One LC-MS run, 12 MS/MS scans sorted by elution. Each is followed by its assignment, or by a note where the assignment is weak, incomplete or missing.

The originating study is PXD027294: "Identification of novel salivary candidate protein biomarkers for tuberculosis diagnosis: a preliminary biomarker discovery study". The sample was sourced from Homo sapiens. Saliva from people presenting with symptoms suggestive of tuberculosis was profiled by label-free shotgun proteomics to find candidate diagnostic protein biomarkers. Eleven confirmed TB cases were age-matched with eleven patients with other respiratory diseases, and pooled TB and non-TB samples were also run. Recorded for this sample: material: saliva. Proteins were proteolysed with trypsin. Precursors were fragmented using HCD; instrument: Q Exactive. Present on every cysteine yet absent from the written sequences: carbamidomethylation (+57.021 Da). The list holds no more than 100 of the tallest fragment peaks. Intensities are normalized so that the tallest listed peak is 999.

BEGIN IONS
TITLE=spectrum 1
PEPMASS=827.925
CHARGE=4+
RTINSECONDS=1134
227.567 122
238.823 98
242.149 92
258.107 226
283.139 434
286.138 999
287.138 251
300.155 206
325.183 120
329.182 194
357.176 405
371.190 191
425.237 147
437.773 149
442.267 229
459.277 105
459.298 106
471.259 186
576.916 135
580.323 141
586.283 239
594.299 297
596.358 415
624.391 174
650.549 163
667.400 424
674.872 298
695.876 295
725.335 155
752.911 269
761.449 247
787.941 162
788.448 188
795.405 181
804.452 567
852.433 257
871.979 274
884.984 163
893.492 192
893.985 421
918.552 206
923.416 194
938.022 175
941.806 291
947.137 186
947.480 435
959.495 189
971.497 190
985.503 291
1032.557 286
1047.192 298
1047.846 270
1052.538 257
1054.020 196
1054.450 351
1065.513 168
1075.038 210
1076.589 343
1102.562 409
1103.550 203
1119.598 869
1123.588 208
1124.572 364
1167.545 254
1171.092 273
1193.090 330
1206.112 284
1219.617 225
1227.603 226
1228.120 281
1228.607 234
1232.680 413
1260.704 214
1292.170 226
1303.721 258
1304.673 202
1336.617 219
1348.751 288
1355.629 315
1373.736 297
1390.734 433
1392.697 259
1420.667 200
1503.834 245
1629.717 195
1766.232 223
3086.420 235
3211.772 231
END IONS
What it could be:
* VADALTNAVAHVDDMPNALSALSDLHAHK(carb)LR, 90%
Protein's organism: Homo sapiens
Observed mass: 3307.671 Da
Stretches of unproven order: V1-D3, T6-V9, A10-H11, V12-D14, P16-N17, K29-R31
Peak annotations:
- 242.15: AVA internal
- 258.11: ADA internal
- 283.14: PNA internal
- 286.14: b3
- 300.16: DAL internal
- 329.18: a4
- 357.18: b4
- 371.19: ADAL internal
- 459.28: y7(2+)
- 459.30: y3
- 596.36: y4
- 667.40: y5
- 695.88: y12(2+)
- 787.94: y14(2+)
- 788.45: y14(2+) M+1
- 804.45: y6
- 884.98: y16-NH3(2+)
- 893.49: y16(2+)
- 947.14: y26(3+)
- 947.48: y26(3+) M+1
- 1032.56: y8
- 1065.51: y19-NH3(2+)
- 1102.56: y9-NH3
- 1119.60: y9
- 1123.59: y20(2+)
- 1227.60: y22(2+)
- 1232.68: y10
- 1303.72: y11
- 1373.74: y12-NH3
- 1390.73: y12
- 1392.70: b14
- 1503.83: y13

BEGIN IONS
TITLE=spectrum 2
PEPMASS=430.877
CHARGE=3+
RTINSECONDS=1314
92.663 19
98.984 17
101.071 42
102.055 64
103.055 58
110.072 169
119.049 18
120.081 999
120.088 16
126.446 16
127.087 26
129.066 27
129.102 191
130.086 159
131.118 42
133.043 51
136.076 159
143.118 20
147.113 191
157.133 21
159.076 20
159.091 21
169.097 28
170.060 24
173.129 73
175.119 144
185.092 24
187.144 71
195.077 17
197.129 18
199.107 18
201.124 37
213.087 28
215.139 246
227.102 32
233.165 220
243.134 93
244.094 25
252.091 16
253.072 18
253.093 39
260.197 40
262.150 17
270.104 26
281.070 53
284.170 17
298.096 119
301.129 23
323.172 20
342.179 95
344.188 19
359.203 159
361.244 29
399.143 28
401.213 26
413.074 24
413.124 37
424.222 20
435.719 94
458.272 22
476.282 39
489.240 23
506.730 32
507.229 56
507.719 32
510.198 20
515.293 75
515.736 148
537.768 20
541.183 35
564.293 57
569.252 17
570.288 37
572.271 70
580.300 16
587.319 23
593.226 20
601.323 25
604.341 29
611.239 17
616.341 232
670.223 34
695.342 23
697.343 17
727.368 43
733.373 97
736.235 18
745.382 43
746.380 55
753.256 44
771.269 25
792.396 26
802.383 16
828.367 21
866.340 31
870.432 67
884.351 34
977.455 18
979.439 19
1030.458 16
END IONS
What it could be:
* FICHDQETIK, 99%
Protein's organism: Homo sapiens
Observed mass: 1289.609 Da
Stretches of unproven order: D5-E7
Peak annotations:
- 101.07: immonium Q
- 102.06: immonium E
- 110.07: immonium H
- 120.08: immonium F
- 129.10: y1-H2O
- 130.09: y1-NH3
- 133.04: immonium C(cam)
- 147.11: y1
- 233.17: a2
- 260.20: y2
- 361.24: y3
- 413.12: CHD internal
- 435.72: y7(2+)
- 506.73: y8-H2O(2+)
- 510.20: HDQE internal
- 515.74: y8(2+)
- 541.18: CHDQ internal
- 572.27: y9(2+)
- 601.32: y5-NH3
- 733.37: y6
- 870.43: y7
- 1030.46: y8

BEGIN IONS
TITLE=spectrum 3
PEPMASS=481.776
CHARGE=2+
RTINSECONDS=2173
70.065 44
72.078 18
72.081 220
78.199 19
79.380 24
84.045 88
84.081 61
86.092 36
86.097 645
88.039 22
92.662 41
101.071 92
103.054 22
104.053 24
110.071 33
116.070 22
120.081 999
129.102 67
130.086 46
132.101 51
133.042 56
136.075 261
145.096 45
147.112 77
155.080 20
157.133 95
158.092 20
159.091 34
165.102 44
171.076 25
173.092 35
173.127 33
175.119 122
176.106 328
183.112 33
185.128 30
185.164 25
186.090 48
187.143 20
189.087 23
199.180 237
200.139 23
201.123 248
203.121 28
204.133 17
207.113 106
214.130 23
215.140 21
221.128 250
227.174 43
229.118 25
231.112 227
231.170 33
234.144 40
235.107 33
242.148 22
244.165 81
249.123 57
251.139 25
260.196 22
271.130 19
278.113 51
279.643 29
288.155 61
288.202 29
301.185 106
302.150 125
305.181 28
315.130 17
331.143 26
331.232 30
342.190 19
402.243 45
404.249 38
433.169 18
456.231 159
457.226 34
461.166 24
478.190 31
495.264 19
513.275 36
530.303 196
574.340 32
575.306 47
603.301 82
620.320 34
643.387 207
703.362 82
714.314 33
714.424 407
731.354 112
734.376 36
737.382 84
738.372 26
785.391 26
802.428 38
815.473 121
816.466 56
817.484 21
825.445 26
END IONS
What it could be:
* FTAIQNLR, 99%
Protein's organism: Homo sapiens
Observed mass: 961.537 Da
Stretches of unproven order: none
Peak annotations:
- 84.05: immonium Q-NH3
- 86.10: immonium L/I
- 101.07: immonium Q
- 120.08: immonium F
- 145.10: TA-CO internal
- 155.08: TA-H2O internal
- 157.13: AI-CO internal
- 158.09: y1-NH3
- 173.09: TA internal
- 175.12: y1
- 185.13: AI internal
- 221.13: a2
- 231.11: b2-H2O
- 242.15: IQ internal
- 249.12: b2
- 288.20: y2
- 302.15: b3-H2O
- 402.24: y3
- 513.28: y4-NH3
- 530.30: y4
- 643.39: y5
- 714.42: y6
- 815.47: y7

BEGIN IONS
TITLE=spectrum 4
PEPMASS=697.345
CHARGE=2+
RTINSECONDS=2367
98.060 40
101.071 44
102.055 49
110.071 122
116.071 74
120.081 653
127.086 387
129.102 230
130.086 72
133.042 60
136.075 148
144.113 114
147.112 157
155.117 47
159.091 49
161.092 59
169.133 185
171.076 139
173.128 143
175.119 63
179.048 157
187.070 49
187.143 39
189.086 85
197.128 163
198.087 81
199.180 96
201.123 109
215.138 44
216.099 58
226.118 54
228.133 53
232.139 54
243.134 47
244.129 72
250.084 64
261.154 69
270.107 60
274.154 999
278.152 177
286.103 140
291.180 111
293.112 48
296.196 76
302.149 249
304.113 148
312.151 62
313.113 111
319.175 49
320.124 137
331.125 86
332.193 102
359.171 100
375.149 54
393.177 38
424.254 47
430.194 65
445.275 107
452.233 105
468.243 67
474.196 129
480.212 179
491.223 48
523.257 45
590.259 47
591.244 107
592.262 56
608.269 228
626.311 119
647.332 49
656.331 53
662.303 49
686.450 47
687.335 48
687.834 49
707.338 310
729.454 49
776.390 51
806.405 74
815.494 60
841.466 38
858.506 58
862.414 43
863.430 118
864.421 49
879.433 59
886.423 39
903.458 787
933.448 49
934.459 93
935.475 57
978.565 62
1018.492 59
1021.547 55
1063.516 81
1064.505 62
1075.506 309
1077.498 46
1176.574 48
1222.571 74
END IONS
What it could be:
* K(carb)FGDPVVQSDMK, 90%
Protein's organism: Homo sapiens
Observed mass: 1392.675 Da
Stretches of unproven order: none
Peak annotations:
- 101.07: immonium Q
- 120.08: immonium F
- 129.10: y1-H2O
- 130.09: y1-NH3
- 144.11: a1
- 147.11: y1
- 270.11: GDP internal
- 278.15: y2
- 291.18: a2
- 296.20: PVV internal
- 302.15: b2-NH3
- 313.11: QSD-H2O internal
- 319.18: b2
- 320.12: FGD internal
- 331.13: QSD internal
- 359.17: b3-NH3
- 393.18: y3
- 424.25: PVVQ internal
- 430.19: VQSD internal
- 452.23: y8(2+)
- 474.20: b4-NH3
- 480.21: y4
- 491.22: b4
- 590.26: y5-H2O
- 591.24: y5-NH3
- 608.27: y5
- 626.31: PVVQSD internal
- 707.34: y6
- 806.41: y7
- 886.42: y8-NH3
- 903.46: y8
- 1018.49: y9
- 1075.51: y10
- 1222.57: y11

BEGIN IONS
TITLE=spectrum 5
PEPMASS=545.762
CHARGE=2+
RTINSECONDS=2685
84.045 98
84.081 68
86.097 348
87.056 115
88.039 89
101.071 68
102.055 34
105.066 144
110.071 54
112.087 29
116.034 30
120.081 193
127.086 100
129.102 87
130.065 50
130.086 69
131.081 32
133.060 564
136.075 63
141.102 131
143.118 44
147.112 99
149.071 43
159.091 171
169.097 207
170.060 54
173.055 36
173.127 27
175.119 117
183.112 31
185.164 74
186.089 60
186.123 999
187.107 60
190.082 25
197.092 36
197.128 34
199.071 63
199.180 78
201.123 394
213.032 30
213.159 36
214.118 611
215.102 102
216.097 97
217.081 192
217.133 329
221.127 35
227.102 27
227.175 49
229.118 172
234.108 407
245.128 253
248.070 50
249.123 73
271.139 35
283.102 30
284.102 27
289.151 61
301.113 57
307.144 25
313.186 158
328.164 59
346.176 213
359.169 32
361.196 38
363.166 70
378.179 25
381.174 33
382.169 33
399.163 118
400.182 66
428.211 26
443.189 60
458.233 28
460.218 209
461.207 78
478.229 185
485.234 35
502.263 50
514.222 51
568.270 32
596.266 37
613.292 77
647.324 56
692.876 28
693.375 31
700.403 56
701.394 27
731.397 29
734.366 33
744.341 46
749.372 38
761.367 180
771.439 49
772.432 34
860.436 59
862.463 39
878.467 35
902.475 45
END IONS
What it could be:
* NVVDGQPFTN, 99%
Observed mass: 1089.509 Da
Stretches of unproven order: N1-V2
Peak annotations:
- 84.05: immonium Q-NH3
- 87.06: a1
- 88.04: immonium D
- 101.07: immonium Q
- 116.03: y1-NH3
- 120.08: immonium F
- 133.06: y1
- 173.06: DG internal
- 186.09: GQ internal
- 186.12: a2
- 187.11: VD-CO internal
- 197.09: b2-NH3
- 214.12: b2
- 215.10: VD internal
- 216.10: y2-H2O
- 217.08: y2-NH3
- 217.13: PF-CO internal
- 221.13: FT-CO internal
- 234.11: y2
- 245.13: PF internal
- 249.12: FT internal
- 301.11: DGQ internal
- 313.19: b3
- 328.16: PFT-H2O internal
- 346.18: PFT internal
- 363.17: y3-H2O
- 381.17: y3
- 400.18: VDGQ internal
- 428.21: b4
- 460.22: y4-H2O
- 461.21: y4-NH3
- 478.23: y4
- 485.23: b5
- 596.27: b6-NH3
- 613.29: b6

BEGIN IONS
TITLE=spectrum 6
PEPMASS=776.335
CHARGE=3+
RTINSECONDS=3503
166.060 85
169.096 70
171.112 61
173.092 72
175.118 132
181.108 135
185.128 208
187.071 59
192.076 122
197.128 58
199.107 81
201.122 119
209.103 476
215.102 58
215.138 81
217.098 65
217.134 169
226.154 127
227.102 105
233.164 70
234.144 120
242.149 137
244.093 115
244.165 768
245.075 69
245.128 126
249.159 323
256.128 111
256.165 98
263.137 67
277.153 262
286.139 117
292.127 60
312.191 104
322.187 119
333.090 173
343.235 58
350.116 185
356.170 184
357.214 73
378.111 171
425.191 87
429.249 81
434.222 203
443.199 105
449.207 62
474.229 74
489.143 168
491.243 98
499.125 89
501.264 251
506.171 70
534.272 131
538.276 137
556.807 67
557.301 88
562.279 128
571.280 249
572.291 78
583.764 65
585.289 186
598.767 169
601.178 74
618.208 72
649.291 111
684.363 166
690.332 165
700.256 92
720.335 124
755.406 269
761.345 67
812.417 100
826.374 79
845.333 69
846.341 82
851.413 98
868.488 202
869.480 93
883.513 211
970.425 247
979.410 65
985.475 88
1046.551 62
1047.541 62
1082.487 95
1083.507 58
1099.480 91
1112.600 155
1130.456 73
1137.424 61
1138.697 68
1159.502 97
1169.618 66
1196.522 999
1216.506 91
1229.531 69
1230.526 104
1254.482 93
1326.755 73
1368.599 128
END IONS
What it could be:
* DQ(deam)VTTLEVSVCDCEGAAGVCR, 60%
* DQVTTLEVSVCDCEGAAGVCR with an M+1 precursor, 10%
Deamidation and a 13C precursor both add about 1 Da.
Observed mass: 2325.983 Da
Peak annotations (first sequence):
- 175.12: y1
- 209.10: y3-NH3(2+)
- 245.08: b2
- 434.22: y3
- 491.24: y4
- 562.28: y5
- 690.33: y7
- 979.41: y9
- 1254.48: y11

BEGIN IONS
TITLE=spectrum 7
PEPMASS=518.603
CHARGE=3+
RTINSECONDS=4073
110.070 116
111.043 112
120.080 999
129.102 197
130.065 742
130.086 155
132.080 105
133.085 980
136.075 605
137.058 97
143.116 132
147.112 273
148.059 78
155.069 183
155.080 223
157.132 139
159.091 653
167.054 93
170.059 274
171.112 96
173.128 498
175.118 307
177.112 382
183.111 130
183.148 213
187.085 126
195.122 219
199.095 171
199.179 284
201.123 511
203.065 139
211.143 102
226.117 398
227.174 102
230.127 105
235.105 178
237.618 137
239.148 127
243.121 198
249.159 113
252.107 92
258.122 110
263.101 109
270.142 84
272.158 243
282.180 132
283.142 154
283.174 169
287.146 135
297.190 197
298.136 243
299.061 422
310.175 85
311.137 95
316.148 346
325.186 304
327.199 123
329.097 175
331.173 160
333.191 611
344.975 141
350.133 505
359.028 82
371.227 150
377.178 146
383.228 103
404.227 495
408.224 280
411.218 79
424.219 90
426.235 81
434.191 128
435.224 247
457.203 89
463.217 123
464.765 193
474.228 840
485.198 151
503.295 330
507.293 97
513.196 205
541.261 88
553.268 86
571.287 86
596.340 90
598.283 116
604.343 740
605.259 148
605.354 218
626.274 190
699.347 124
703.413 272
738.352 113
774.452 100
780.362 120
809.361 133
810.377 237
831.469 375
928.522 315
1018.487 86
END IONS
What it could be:
* ISDFYPGAVTVAWK, 99%
Observed mass: 1552.787 Da
Stretches of unproven order: I1-S2
Peak annotations:
- 120.08: immonium F
- 129.10: y1-H2O
- 130.09: y1-NH3
- 136.08: immonium Y
- 147.11: y1
- 159.09: immonium W
- 173.13: a2
- 183.11: b2-H2O
- 201.12: b2
- 226.12: PGA internal
- 272.16: AVT internal
- 298.14: b3-H2O
- 316.15: b3
- 325.19: PGAV internal
- 333.19: y2
- 350.13: SDF internal
- 371.23: AVTV internal
- 404.23: y3
- 426.24: PGAVT internal
- 435.22: a4
- 463.22: b4
- 464.77: y9(2+)
- 503.30: y4
- 513.20: SDFY internal
- 598.28: a5
- 604.34: y5
- 626.27: b5
- 703.41: y6
- 774.45: y7
- 831.47: y8
- 928.52: y9

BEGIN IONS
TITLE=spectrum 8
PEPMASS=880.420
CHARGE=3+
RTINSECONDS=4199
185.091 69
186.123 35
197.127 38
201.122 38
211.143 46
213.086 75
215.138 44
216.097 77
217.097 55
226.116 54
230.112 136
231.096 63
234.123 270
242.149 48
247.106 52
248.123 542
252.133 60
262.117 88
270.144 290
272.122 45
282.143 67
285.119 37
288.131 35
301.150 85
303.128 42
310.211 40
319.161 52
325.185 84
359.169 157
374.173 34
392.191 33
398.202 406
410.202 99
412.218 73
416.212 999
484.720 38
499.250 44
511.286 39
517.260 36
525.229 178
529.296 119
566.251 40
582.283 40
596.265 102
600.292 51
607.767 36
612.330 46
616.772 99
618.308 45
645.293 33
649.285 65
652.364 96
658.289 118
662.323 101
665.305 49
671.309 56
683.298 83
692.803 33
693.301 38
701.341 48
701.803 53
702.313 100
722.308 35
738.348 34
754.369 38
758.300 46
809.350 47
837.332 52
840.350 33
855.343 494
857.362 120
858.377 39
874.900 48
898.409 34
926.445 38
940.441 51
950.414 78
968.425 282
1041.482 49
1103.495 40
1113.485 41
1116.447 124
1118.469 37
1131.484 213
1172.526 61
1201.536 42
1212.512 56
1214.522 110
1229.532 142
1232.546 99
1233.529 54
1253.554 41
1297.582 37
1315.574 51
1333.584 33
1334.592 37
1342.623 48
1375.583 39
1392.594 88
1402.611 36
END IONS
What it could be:
* NFPPSQDASGDLYTTSSQLTLPATQ, 90%
Observed mass: 2638.238 Da
Stretches of unproven order: N1-F2, P4-Q6, D7-A8, S9-D11, T14-T20, T24-Q25
Peak annotations:
- 185.09: PS internal
- 197.13: LT-H2O internal
- 211.14: LP internal
- 215.14: LT internal
- 216.10: SQ internal
- 230.11: y2-H2O
- 231.10: y2-NH3
- 234.12: a2
- 242.15: QL internal
- 248.12: y2
- 252.13: PAT-H2O internal
- 262.12: b2
- 270.14: PAT internal
- 282.14: PPS internal
- 285.12: SSQ-H2O internal
- 301.15: y3-H2O
- 303.13: SSQ internal
- 319.16: y3
- 359.17: b3
- 398.20: y4-H2O
- 410.20: PPSQ internal
- 416.21: y4
- 511.29: y5-H2O
- 525.23: PPSQD internal
- 529.30: y5
- 596.27: PPSQDA internal
- 612.33: y6-H2O
- 671.31: b6
- 840.35: b8-NH3
- 857.36: b8
- 1116.45: b11
- 1201.54: a12
- 1212.51: b12-NH3
- 1229.53: b12
- 1375.58: b13-NH3
- 1392.59: b13

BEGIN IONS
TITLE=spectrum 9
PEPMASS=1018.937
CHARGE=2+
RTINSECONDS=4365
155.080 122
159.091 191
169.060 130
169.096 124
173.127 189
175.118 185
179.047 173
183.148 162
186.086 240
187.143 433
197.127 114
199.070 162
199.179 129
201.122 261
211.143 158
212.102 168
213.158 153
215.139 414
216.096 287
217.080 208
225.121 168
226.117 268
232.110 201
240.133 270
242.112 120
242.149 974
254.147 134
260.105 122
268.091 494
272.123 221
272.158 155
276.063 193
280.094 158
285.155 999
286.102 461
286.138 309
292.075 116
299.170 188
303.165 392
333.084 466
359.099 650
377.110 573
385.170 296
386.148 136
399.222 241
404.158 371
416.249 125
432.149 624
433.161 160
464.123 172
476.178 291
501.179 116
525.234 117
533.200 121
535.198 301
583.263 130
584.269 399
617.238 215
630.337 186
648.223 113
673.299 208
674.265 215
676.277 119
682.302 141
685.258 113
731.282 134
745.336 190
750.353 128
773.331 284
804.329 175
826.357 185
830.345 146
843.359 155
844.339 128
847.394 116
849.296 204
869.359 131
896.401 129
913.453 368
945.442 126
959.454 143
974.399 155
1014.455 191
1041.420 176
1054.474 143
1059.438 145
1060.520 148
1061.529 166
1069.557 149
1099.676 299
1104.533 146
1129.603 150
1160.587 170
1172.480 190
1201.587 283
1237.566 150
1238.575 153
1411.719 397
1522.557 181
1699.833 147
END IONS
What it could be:
* DTCVGDSGGPLMCDGVLQGV, 99%
Protein's organism: Homo sapiens
Observed mass: 2035.859 Da
Stretches of unproven order: D1-T2, S7-G9, P10-L11, C13-G15, Q18-V20
Peak annotations:
- 199.07: b2-H2O
- 217.08: b2
- 285.16: y3-H2O
- 286.14: y3-NH3
- 303.17: y3
- 359.10: b3-H2O
- 377.11: b3
- 399.22: y4-NH3
- 416.25: y4
- 476.18: b4
- 533.20: b5
- 648.22: b6
- 847.39: y8
- 849.30: b9
- 1041.42: b11-H2O
- 1059.44: b11
- 1522.56: b15

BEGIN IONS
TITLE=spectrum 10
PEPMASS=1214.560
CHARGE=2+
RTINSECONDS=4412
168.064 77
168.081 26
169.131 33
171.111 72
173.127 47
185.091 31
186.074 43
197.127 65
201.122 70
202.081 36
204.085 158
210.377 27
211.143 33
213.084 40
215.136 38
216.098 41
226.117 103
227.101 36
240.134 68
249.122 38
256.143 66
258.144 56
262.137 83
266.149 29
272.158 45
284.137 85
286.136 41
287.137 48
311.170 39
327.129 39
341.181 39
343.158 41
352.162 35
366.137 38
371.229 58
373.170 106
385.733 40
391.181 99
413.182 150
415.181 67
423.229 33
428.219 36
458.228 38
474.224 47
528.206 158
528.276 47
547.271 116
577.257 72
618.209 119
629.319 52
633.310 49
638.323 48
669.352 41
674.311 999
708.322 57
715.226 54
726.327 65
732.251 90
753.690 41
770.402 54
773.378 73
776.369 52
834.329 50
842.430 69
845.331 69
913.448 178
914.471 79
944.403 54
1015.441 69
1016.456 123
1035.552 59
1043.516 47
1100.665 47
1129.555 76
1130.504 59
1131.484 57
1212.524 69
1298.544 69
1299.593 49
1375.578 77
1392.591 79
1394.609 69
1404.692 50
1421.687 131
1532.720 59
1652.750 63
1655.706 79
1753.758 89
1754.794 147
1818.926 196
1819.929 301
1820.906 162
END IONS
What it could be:
* LKEEEFCSFQINEVPWEDK with an M+1 precursor, 55%
* LKEEEFCSFQ(deam)INEVPWEDK, 30%
Deamidation and a 13C precursor both add about 1 Da.
Protein's organism: Homo sapiens
Observed mass: 2427.105 Da (M+1 peak)
Peak annotations (first sequence):
- 262.14: y2
- 343.16: NEV internal
- 371.23: b3
- 373.17: y3-H2O
- 391.18: y3
- 413.18: PWE internal
- 528.21: PWED internal
- 577.26: y4
- 629.32: b5
- 674.31: y5
- 773.38: y6
- 776.37: b6
- 1016.46: y8
- 1129.56: y9
- 1298.54: b10
- 1394.61: b11-NH3
- 1404.69: y11

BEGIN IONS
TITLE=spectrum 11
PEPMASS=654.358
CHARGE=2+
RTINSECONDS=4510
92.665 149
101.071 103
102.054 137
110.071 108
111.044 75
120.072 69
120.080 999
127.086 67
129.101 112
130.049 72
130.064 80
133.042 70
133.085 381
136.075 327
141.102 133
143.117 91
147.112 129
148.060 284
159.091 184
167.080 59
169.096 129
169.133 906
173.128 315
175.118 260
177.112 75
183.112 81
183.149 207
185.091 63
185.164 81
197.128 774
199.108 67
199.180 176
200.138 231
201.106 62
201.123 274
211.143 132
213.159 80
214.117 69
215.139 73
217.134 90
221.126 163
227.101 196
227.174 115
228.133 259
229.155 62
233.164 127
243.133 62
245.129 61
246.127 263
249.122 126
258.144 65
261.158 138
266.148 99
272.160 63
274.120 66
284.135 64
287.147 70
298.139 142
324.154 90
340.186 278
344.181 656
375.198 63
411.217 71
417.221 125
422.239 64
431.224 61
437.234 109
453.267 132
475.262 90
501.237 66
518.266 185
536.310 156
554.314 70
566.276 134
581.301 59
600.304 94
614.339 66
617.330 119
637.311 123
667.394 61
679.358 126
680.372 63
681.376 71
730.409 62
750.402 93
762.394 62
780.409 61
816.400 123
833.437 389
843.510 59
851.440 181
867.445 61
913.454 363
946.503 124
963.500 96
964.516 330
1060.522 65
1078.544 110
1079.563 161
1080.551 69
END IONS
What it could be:
* APEPLELTLPVE, 90%
Protein's organism: Homo sapiens
Observed mass: 1306.701 Da
Stretches of unproven order: A1-P2, P4-E6, P10-V11
Peak annotations:
- 102.05: immonium E
- 130.05: y1-H2O
- 141.10: a2
- 148.06: y1
- 169.10: b2
- 298.14: b3
- 344.18: y3
- 637.31: b6
- 750.40: b7
- 833.44: b8-H2O
- 851.44: b8
- 946.50: b9-H2O
- 964.52: b9

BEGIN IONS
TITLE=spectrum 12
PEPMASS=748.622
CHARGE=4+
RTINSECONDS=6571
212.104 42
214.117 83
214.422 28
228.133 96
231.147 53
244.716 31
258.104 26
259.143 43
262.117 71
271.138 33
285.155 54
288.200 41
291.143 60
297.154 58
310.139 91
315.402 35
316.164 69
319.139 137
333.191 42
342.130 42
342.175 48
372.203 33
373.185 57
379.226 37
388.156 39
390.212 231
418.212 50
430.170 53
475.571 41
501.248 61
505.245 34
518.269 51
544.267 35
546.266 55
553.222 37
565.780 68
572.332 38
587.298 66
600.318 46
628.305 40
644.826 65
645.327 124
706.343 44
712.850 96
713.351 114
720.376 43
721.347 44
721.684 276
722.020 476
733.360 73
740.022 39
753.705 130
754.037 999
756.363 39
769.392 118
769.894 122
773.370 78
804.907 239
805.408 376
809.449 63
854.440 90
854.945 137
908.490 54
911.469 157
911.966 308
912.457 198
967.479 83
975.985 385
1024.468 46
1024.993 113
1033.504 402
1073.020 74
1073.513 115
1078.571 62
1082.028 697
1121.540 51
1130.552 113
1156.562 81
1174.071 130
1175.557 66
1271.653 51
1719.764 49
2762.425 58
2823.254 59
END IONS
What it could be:
* GFGGVQVSPPN(deam)ENVAIHNPFRPWWER, 90%
* GFGGVQVSPPNENVAIHN(deam)PFRPWWER, 10%
The fragments leave the site open.
Observed mass: 2990.459 Da
Stretches of unproven order: G1-G3, H17-N18, P19-R21, P22-R26
Peak annotations (first sequence):
- 212.10: NP internal
- 214.12: NV internal
- 228.13: VQ internal
- 262.12: b3
- 285.16: GVQ internal
- 291.14: a4
- 310.14: PPN(deam) internal
- 319.14: b4
- 342.13: PN(deam)E internal
- 342.18: GGVQ internal
- 390.21: a5
- 418.21: b5
- 475.57: y10(3+)
- 518.27: a6
- 546.27: b6
- 553.22: PPN(deam)EN internal
- 587.30: y8(2+)
- 628.31: b7-NH3
- 645.33: b7
- 712.85: y10(2+)
- 713.35: y10(2+) M+1
- 721.68: y17(3+)
- 722.02: y17(3+) M+1
- 754.04: y18(3+)
- 769.39: y11(2+)
- 769.89: y11(2+) M+1
- 773.37: y5
- 804.91: y12(2+)
- 805.41: y12(2+) M+1
- 854.44: y13(2+)
- 854.95: y13(2+) M+1
- 911.47: y14(2+)
- 911.97: y14(2+) M+1
- 912.46: y6-NH3
- 967.48: y15-NH3(2+)
- 975.99: y15(2+)
- 1024.47: b11-NH3
- 1024.99: y16-NH3(2+)
- 1033.50: y16(2+)
- 1073.02: y17-H2O(2+)
- 1073.51: y17-NH3(2+)
- 1082.03: y17(2+)
- 1121.54: y18-H2O(2+)
- 1130.55: y18(2+)
- 1156.56: y8-NH3
- 1174.07: y19(2+)